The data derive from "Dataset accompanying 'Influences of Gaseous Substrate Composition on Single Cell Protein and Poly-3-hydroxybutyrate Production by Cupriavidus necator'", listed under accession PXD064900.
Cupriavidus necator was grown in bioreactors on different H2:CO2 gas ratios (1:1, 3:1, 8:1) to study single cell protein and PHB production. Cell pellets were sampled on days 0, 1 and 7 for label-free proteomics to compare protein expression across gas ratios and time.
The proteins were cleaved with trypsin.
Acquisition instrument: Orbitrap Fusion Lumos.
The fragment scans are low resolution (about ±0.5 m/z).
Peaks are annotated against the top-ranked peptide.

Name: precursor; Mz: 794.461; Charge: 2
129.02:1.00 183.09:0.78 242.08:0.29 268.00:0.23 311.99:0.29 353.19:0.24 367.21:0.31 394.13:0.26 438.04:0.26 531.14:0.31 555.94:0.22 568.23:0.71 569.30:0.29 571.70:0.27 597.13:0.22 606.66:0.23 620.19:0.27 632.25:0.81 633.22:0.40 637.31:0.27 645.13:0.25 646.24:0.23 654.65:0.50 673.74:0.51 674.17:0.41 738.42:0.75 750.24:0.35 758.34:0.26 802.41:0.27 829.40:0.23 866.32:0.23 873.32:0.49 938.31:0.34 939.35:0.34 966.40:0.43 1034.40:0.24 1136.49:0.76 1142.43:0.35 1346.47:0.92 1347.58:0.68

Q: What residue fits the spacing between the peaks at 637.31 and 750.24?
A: A difference of 112.93 is observed; it matches leucine or isoleucine (L/I), residue mass 113.08.

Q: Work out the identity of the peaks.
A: 129.02 -> y1-H2O+ | 242.08 -> b2+ | 353.19 -> b7-H2O++ | 438.04 -> y3+ | 620.19 -> y5-NH3+ | 637.31 -> y5+ | 673.74 -> y12++ | 738.42 -> y13++ | 750.24 -> y6+ | 966.40 -> y8+ | 1136.49 -> y10+ | 1346.47 -> y12+ | 1347.58 -> y12+ M+1

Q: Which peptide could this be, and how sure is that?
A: IKPIGLTDIAQQYK
Posterior probability: 99%

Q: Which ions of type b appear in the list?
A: b2.

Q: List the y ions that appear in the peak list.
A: y3, y5, y6, y8, y10, y12 and y13.

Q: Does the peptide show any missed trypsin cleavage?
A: Count: 0.

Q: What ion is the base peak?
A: The signal at m/z 129.02 corresponds to y1-H2O+, namely the last residue (K), charge 1+ after loss of water.